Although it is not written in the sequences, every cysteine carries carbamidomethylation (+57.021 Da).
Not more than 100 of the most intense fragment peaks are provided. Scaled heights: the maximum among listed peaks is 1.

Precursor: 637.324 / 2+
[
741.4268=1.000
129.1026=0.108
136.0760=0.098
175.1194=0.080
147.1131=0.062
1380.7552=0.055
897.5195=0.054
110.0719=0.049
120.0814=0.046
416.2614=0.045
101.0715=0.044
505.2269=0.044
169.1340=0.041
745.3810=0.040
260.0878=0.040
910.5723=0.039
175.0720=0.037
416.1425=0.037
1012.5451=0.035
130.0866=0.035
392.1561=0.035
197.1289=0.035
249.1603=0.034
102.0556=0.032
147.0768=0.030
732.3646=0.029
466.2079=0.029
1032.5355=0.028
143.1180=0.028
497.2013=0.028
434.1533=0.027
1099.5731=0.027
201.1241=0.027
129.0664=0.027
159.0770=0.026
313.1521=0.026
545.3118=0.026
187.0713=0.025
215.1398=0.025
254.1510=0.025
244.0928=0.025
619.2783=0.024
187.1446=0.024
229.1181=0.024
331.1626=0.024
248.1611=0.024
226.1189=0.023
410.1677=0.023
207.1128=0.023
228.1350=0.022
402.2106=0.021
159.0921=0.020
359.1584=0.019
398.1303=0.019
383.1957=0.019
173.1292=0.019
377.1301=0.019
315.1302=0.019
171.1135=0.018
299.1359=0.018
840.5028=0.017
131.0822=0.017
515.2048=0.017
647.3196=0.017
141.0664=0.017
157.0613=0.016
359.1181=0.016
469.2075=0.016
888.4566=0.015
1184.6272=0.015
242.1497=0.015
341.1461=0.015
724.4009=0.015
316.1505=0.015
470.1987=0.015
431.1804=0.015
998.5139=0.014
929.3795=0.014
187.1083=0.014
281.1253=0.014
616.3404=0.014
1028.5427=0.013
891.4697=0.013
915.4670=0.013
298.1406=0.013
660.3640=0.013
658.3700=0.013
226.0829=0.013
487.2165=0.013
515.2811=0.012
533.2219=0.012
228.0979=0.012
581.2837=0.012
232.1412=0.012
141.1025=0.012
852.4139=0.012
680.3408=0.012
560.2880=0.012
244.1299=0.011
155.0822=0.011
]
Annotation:
- y1, 175.1194
- y4, 416.2614
- y5, 545.3118
- y7, 741.4268
- y8, 840.5028
- y9, 897.5195
- y10, 1012.5451
- y11, 1099.5731
- b2, 175.0720
- b4, 377.1301
- b5, 434.1533
- b6, 533.2219
- y7-NH3, 724.4009
- b2-H2O, 157.0613
- b3-H2O, 244.0928
- b4-H2O, 359.1181
- b5-H2O, 416.1425
- a2, 147.0768
- a6, 505.2269
- internal-GL-CO, 143.1180
- internal-EG-CO, 159.0770
- internal-VP-CO, 169.1340
- internal-GL, 171.1135
- internal-EG, 187.0713
- internal-VP, 197.1289
- internal-VE-CO, 201.1241
- internal-VE, 229.1181
- internal-GLA, 242.1497
- internal-GVP, 254.1510
- internal-SDG, 260.0878
- internal-SDGV, 359.1584
- internal-PVEG, 383.1957
- imm E, 102.0556
Likeliest peptide: SSSDGVPVEGLAR (prob. 0.99)
Intensity explained: 55% | Stretches of unproven order: P7-V8, G10-A12

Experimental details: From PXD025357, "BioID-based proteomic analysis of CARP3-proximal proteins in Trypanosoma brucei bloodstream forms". Taxonomy: Trypanosoma brucei. Experimental condition: material: cells; time: bloodstream form. For digestion, trypsin was used. The instrument in this experiment was Q Exactive. Multiply charged fragments may be listed at their singly charged m/z, since the data were charge-deconvoluted.